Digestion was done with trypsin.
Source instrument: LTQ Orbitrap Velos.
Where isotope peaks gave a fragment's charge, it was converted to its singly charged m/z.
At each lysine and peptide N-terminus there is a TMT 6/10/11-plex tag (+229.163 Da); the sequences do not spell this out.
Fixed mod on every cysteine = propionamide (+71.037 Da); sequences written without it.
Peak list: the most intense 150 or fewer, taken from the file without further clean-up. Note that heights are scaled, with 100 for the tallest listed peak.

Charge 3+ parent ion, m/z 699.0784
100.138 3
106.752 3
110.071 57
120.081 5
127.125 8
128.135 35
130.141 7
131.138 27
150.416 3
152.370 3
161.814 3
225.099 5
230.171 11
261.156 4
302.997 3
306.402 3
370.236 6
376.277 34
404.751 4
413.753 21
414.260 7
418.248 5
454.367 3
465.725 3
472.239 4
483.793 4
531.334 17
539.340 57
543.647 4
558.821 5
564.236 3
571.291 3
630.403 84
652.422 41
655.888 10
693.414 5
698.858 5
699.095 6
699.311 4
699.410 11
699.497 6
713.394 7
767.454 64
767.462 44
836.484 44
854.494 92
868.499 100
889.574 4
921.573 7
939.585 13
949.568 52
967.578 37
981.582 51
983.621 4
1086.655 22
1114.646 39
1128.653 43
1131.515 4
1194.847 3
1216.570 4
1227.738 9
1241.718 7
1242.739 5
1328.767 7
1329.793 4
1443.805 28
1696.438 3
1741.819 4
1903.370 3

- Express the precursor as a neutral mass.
  2094.213 Da = 3 × (m/z − 1.00728).

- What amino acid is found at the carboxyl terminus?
  Lysine, symbol K.

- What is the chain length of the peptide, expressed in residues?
  A total of 14 residues.

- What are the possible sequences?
  * STLVHSLFLTDLYK - 99%

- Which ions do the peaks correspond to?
  110.071 imm(H), 120.081 imm(F), 127.125 reporter ion, 128.135 reporter ion, 130.141 reporter ion, 131.138 reporter ion, 225.099 int. HS, 230.171 whole tag, 376.277 y1, 418.248 b2, 531.334 b3, 539.340 y2, 630.403 b4, 652.422 y3, 655.888 b10-H2O(2+), 713.394 b11-H2O(2+), 767.454 y4, 767.462 b5, 836.484 b6-H2O, 854.494 b6, 868.499 y5, 939.585 a7, 949.568 b7-H2O, 967.578 b7, 981.582 y6, 1086.655 a8, 1114.646 b8, 1128.653 y7, 1227.738 b9, 1328.767 b10, 1443.805 b11

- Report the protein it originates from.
  Septin-5 (Septin5, Q9Z2Q6), residues 58 to 71 (other genes whose proteins hold it: 1).

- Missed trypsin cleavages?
  Missed sites: 0.